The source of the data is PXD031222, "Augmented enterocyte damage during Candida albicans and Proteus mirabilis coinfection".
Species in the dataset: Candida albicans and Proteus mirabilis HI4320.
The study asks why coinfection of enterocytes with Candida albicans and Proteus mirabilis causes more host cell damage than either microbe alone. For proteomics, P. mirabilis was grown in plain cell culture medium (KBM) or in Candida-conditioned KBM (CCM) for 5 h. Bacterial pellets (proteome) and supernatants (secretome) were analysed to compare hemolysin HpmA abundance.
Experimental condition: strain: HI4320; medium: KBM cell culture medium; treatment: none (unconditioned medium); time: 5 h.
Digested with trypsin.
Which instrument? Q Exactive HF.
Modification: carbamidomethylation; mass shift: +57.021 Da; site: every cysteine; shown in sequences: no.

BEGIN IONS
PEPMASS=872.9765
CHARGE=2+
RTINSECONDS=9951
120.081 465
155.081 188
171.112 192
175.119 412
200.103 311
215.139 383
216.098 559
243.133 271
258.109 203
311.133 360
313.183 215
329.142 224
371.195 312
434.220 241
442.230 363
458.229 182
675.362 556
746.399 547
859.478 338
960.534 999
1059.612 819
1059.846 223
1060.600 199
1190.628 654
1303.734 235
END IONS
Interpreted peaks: 175.119: y1; 434.220: y4; 675.362: y7; 746.399: y8; 859.478: y9; 960.534: y10; 1059.612: y11; 1190.628: y12; 1303.734: y13; 243.133: b2; 371.195: b3; 442.230: b4; 215.139: a2; 171.112: int(GI); 200.103: int(QA); 258.109: int(EQ)
Putative peptide: IEQALMVTIAGIAAGMR, probability 0.99
PTMs: none
Theoretical neutral mass: 1743.9375 Da
Error: +0.5 ppm
Bond coverage: 11 of 16
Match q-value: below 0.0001
Order not fixed by the main ion series: I1-E2, G11-A13, A14-M16